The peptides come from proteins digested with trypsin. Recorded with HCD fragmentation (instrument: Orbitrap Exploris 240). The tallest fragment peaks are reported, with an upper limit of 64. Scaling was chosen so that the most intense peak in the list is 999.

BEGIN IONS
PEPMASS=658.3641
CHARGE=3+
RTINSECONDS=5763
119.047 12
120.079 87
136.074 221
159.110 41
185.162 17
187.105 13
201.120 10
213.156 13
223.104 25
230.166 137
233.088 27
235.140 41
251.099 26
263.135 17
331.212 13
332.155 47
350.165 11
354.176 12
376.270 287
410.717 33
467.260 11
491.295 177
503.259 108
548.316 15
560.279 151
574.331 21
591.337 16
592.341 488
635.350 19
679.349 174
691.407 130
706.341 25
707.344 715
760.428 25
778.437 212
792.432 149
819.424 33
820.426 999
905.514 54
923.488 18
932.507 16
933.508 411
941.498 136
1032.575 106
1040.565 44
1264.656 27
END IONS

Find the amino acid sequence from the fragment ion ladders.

Neutral precursor mass: 1972.070 Da, from m/z 658.3641 at charge 3+.

y series (read from the C-terminus; start 19.018, water plus a proton):
y1 376.270: +357.252 = K(+229.16)
y2 491.295: +115.025 = D
y3 592.341: +101.046 = T
y4 691.407: +99.066 = V
y5 778.437: +87.030 = S
y6 941.498: +163.061 = Y
y7 1040.565: +99.067 = V
Spacing between the final y ion and MH+: 932.51 = residues left unassigned

The b ions, taken from the N-terminus, build up from a proton (1.007):
b1 331.212: +330.205 = T with the terminal +229.16
b3 503.259: +172.047 = possibly D + G (order not shown)
b4 560.279: +57.020 = G
b5 707.344: +147.065 = F
b6 820.426: +113.082 = L/I
b7 933.508: +113.082 = L/I
b8 1032.575: +99.067 = V

Partial sequence: [TMT6plex]-T[gap 172.047]GFLLVYSVTDK[TMT6plex]. L stands for leucine or isoleucine, which have the same mass.

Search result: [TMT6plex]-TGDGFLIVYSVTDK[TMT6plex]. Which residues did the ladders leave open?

Gap 172.047 -> GD (172.048)
Calculated mass 1972.092 Da; observed 1972.070 Da.

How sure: 0.99
What each peak is:
ion	m/z
b6	820.43
b5	707.34
y3	592.34
b7	933.51
y1	376.27
imm. Y	136.07
y5	778.44
y2	491.30
a5	679.35
b4	560.28
a6	792.43
tag ion	230.17
y6	941.50
y4	691.41
b3	503.26
b8	1032.58
imm. F	120.08
a7	905.51
int VYS-H2O	332.16
y7	1040.57
int VY-CO	235.14
int SV-CO	159.11
b10-H2O	1264.66
int YS-H2O	233.09
int YS	251.10
int YS-CO	223.10
y5-H2O	760.43
y3-H2O	574.33
y6-H2O	923.49
int IV-CO	185.16
int VY	263.14
int SV	187.11
int IV	213.16
b1	331.21
int VYS	350.17
int VT	201.12